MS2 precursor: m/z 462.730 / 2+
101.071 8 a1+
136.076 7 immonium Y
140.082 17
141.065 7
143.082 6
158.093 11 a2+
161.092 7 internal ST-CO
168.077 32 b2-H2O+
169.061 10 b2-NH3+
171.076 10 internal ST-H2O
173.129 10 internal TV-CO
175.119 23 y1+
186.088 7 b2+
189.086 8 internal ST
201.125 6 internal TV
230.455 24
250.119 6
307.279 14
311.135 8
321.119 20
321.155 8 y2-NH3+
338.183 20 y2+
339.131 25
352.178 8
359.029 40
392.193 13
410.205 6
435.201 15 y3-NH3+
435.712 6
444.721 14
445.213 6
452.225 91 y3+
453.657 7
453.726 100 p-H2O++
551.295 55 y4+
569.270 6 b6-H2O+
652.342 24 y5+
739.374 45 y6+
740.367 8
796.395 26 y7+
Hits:
#1 QGSTVNYR (0.99)
Elemental formula: C38H61N13O14; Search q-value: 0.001; Neutral mass: 923.445 Da

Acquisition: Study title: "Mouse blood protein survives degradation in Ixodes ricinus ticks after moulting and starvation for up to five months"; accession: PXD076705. Material from Ixodes ricinus was analysed. The study asks whether mouse blood proteins taken up by Ixodes ricinus larvae persist through moulting into nymphs and during later starvation, which is relevant to alpha-Gal sensitisation by ticks. Larvae were fed on mice and moulted into nymphs, and pooled nymphs were analysed at 0, 10 and 20 weeks of starvation. Unfed larvae served as the negative control. Experimental condition: material: whole tick protein extract (pooled ticks). The peptides result from digestion with trypsin. Fragmentation: HCD; instrument: Q Exactive HF.